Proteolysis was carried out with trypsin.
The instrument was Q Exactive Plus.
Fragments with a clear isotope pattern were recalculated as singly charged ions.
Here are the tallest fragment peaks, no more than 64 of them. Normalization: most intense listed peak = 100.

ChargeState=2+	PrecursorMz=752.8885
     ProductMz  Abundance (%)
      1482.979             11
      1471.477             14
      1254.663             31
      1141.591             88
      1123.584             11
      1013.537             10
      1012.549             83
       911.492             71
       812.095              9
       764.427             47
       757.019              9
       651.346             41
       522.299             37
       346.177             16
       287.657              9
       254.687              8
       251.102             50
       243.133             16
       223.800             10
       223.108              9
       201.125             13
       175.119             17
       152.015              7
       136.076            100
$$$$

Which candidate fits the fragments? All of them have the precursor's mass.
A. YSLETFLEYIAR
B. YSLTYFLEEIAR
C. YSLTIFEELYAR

Candidate A. The number of matched b and y ions is 9 for A, 4 for B and 6 for C.

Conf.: confident, 99%
Identified fragments: [(136.076, "imm. Y"), (175.119, "y1"), (223.108, "a2"), (243.133, "LE internal"), (251.102, "b2"), (346.177, "b3-H2O"), (522.299, "y4"), (651.346, "y5"), (764.427, "y6"), (911.492, "y7"), (1012.549, "y8"), (1123.584, "y9-H2O"), (1141.591, "y9"), (1254.663, "y10")]